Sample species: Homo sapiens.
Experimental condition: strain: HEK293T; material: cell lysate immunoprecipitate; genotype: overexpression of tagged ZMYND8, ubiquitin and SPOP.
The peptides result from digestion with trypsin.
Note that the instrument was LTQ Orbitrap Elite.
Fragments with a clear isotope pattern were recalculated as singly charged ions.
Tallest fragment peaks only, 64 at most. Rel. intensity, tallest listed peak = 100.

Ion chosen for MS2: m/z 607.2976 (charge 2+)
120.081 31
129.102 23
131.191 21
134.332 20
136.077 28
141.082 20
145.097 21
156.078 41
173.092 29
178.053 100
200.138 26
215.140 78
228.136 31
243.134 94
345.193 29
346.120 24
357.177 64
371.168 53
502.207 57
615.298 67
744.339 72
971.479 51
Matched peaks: 156.078 = y1+, 200.138 = int NL-CO, 215.140 = a2+, 228.136 = int NL, 243.134 = b2+, 357.177 = b3+, 371.168 = y3+, 502.207 = y4+, 615.298 = y5+, 744.339 = y6+, 971.479 = y8+
Candidate: IENLELMSQH (prob. 0.99)
Modified residues: none | Calculated monoisotopic mass: 1212.5809 Da | Precursor error: -0.2 ppm | Matched intensity: 65% | Cleavages seen: 7 of 9 | Protein match: Pre-mRNA-splicing factor SPF27 (BCAS2, O75934) | Precursor neutral mass: 1212.581 Da | Termini: one end was not made by the enzyme | Residues the ladder does not order: I1-E2, S8-Q9